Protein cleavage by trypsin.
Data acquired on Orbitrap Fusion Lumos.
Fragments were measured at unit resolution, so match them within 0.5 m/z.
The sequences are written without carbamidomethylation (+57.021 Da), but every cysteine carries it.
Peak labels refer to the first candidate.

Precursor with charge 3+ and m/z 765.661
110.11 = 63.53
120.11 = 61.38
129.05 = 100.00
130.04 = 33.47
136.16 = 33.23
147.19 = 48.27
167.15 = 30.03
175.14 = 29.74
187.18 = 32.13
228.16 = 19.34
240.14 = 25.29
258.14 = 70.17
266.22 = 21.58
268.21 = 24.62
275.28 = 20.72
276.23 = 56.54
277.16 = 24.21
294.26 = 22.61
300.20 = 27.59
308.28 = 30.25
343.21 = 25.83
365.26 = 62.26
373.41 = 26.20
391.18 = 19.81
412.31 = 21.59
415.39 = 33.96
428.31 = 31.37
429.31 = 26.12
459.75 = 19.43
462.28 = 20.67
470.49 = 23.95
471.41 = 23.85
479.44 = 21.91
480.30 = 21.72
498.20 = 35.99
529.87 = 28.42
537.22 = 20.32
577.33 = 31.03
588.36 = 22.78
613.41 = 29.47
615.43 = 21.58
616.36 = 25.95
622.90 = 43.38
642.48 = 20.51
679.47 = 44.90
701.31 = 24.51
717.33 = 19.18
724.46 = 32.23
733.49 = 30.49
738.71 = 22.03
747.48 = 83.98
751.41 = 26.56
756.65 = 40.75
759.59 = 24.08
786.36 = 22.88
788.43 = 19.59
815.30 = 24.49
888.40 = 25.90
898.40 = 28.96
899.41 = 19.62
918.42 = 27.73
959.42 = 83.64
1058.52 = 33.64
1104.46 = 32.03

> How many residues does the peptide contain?
It contains 20 residues.

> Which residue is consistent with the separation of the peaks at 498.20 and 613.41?
They sit 115.21 apart, and that matches aspartate (D) (residue mass 115.03).

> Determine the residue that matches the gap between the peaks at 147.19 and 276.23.
Observed difference: 129.04. Matching residue: glutamate (E). Residue mass: 129.04.

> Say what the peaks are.
y1 at 147.19, y2 at 276.23, y3 at 391.18, y5 at 577.33, y6 at 724.46, y8 at 918.42, y8 2+ at 459.75, y10 at 1104.46, b4 at 498.20, b5 at 613.41, b7 at 815.30, b14 2+ at 786.36, b8-H2O at 898.40, a8 at 888.40, H immonium at 110.11, F immonium at 120.11

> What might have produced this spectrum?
{"(-17.03)-QEKEDSDTFQGEGHFSVDEK": "99%"}

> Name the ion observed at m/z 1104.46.
The ion y10 gives the peak at m/z 1104.46; it corresponds to the last 10 residues (GEGHFSVDEK), charge 1+.

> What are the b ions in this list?
b4, b5, b7 and b14.

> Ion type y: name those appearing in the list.
y1, y2, y3, y5, y6, y8 and y10.